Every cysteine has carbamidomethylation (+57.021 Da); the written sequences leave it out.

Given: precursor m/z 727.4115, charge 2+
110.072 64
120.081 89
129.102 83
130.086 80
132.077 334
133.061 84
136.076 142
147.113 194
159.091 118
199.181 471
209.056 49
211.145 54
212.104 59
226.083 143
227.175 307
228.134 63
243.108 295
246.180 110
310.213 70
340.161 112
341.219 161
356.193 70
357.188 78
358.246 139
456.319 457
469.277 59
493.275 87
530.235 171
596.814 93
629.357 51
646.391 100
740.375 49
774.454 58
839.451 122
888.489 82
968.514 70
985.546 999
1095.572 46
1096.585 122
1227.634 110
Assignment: LLNQPNQW(kyn)PLVK (prob. 90%)
PTMs: oxidation to kynurenine on W8
Elemental formula: C67H108N18O18
Precursor error: -0.3 ppm
Explained intensity: 78%
Bond coverage: 10 of 11
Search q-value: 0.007
From protein: Junction plakoglobin (JUP, P14923)
Residues: 488-499
Observed mass: 1452.808 Da
Order not fixed by the main ion series: none
Identified fragments: 147.113 y1 | 246.180 y2 | 456.319 y4 | 646.391 y5 | 774.454 y6 | 888.489 y7 | 985.546 y8 | 493.275 y8^2 | 1227.634 y10 | 227.175 b2 | 341.219 b3 | 469.277 b4 | 1095.572 b9 | 129.102 y1-18 | 130.086 y1-17 | 629.357 y5-17 | 968.514 y8-17 | 1096.585 y9-17 | 199.181 a2 | 211.145 PL internal | 212.104 PN internal | 228.134 LN internal | 243.108 NQ internal | 310.213 PLV internal | 340.161 NQP internal | 356.193 LNQ internal | 530.235 PNQW(kyn) internal | 740.375 PNQW(kyn)PL internal | 159.091 immonium W

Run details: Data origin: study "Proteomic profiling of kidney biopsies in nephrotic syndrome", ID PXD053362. The sample analysed here came from Homo sapiens. Recorded for this sample: material: laser-microdissected kidney biopsy tissue (FFPE); clinical group: idiopathic nephrotic syndrome. enzyme=trypsin. Instrument = Orbitrap Exploris 480; fragmentation = HCD.